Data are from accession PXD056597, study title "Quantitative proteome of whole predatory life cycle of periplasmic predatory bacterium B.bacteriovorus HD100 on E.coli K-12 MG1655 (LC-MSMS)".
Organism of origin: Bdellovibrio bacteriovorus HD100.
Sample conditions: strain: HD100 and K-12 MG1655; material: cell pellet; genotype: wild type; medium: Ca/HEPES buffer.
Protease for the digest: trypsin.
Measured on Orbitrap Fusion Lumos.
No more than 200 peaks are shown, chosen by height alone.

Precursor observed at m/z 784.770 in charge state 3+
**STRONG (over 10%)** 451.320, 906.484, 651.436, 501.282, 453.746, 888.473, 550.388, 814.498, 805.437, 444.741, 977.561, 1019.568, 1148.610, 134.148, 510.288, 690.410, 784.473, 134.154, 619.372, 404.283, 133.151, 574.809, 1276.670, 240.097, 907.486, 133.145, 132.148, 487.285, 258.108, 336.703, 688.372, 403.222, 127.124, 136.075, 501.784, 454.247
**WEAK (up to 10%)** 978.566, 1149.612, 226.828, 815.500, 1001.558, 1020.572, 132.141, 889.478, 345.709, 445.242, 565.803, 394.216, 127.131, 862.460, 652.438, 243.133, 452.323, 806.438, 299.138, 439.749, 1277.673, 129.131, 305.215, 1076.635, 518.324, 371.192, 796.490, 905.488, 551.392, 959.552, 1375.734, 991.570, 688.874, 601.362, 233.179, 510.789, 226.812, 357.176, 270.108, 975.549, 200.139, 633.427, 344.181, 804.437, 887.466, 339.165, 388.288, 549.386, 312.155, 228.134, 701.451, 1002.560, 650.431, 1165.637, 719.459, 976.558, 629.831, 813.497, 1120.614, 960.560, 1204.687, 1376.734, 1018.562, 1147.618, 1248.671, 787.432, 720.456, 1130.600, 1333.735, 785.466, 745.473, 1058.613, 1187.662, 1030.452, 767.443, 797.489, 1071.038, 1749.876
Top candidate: [+304.2071]-VGGTADTIEQVYYTVK[+304.2071]
ID confidence: almost certain
Mods: a TMTpro tag on the N-terminus and a TMTpro tag on K16
Formula: C94[13C]14H172N20[15N]4O33
Share of listed intensity explained: 69%
Cleavages seen: 14 of 15
Residues the ladder does not order: none
Ions assigned:
127.124	tag reporter
127.131	tag reporter
129.131	tag reporter
132.141	tag reporter
132.148	tag reporter
133.145	tag reporter
133.151	tag reporter
134.148	tag reporter
134.154	tag reporter
136.075	Imm-Y
200.139	internal-QV-CO
228.134	internal-QV
240.097	internal-EQ-H2O
243.133	internal-IE
258.108	internal-EQ
305.215	tag ion
339.165	internal-EQV-H2O
344.181	internal-TIE
357.176	internal-EQV
371.192	internal-IEQ
404.283	b1
451.320	y1
452.323	y1 isotope
518.324	b3
550.388	y2
551.392	y2 isotope
601.362	b4-H2O
619.372	b4
633.427	y3-H2O
651.436	y3
652.438	y3 isotope
690.410	b5
787.432	b6-H2O
796.490	y4-H2O
797.489	y4-H2O isotope
805.437	b6
806.438	b6 isotope
814.498	y4
815.500	y4 isotope
888.473	b7-H2O
889.478	b7-H2O isotope
906.484	b7
907.486	b7 isotope
959.552	y5-H2O
960.560	y5-H2O isotope
977.561	y5
978.566	y5 isotope
991.570	a8
1001.558	b8-H2O
1002.560	b8-H2O isotope
1019.568	b8
1020.572	b8 isotope
1058.613	y6-H2O
1076.635	y6
1120.614	a9
1130.600	b9-H2O
1148.610	b9
1149.612	b9 isotope
1187.662	y7-NH3
1204.687	y7
1248.671	a10
1276.670	b10
1277.673	b10 isotope
1333.735	y8
1375.734	b11
1376.734	b11 isotope